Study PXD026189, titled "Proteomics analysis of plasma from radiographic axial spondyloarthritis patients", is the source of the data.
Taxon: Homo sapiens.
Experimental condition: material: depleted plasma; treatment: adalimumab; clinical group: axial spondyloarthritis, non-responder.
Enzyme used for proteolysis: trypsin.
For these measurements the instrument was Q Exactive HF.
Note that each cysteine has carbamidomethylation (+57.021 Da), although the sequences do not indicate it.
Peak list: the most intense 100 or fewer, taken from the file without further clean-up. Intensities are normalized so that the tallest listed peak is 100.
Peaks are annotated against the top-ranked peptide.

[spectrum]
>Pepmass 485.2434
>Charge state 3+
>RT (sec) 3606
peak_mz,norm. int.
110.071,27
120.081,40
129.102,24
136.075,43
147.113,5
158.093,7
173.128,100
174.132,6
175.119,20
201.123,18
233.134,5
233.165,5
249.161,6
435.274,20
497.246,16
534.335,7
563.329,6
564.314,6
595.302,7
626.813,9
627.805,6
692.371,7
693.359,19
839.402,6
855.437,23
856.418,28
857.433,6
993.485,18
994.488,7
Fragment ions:
| m/z | ion |
|---|---|
| 175.119 | y1 +R |
| 564.314 | y4 +FLQ[Deamidated] |
| 693.359 | y5 +E |
| 856.418 | y6 +Y |
| 993.485 | y7 +H |
| 497.246 | y7^2+ |
| 201.123 | b2 +SL |
| 158.093 | y1-NH3 |
| 839.402 | y6-NH3 |
| 173.128 | a2 |
| 110.071 | imm. H |
| 120.081 | imm. F |
| 136.075 | imm. Y |
| 174.132 | a2 isotope |
| 994.488 | y7 isotope |
Putative IDs:
* SLM[Oxidation]LHYEFLQ[Deamidated]R (95%)
Modifications: oxidation on M3 and deamidation on Q10
Molecular formula: C66H100N16O19S
Share of listed intensity explained: 73%
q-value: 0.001
Protein's organism: Homo sapiens
Observed mass: 1452.708 Da
Residues the ladder does not order: S1-L2, M3-L4, F8-Q10